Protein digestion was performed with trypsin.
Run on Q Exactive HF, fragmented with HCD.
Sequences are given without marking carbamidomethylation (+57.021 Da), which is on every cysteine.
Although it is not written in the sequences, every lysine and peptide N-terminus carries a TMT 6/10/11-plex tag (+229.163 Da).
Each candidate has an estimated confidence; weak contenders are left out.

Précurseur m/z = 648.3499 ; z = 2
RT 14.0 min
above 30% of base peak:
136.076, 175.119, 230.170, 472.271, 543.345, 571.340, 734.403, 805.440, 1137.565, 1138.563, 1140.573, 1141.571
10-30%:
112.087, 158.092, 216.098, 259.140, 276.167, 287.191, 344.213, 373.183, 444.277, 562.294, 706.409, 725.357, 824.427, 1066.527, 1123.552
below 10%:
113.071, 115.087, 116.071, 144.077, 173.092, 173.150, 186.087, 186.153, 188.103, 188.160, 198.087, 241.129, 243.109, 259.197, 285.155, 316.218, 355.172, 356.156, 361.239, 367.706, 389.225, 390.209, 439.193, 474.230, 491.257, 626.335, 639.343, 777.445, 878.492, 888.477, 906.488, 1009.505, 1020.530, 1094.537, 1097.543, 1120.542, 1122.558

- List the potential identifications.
  GGQVYATNTR 99%

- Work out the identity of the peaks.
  {"b3": 472.27, "b4": 571.34, "immonium Y": 136.08, "b5": 734.40, "y1": 175.12, "intact tag": 230.17, "a4": 543.35, "b6": 805.44, "a3": 444.28, "y1-NH3": 158.09, "y2-NH3": 259.14, "y6": 725.36, "b2": 344.21, "a5": 706.41, "b1": 287.19, "immonium R-NH3": 112.09, "y3-NH3": 373.18, "y2": 276.17, "internal TN": 216.10, "y5": 562.29, "y7": 824.43, "b7": 906.49, "y3": 390.21, "y9": 1009.51, "a1": 259.20, "a6": 777.45, "y4": 491.26, "b8": 1020.53, "internal GQ": 186.09, "a2": 316.22, "y4-NH3": 474.23, "a7": 878.49, "b7-H2O": 888.48, "internal TN-H2O": 198.09, "internal AT": 173.09, "parent-H2O++": 639.34, "internal GQV": 285.16, "internal TN-CO": 188.10}

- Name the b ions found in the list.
  b1, b2, b3, b4, b5, b6, b7 and b8.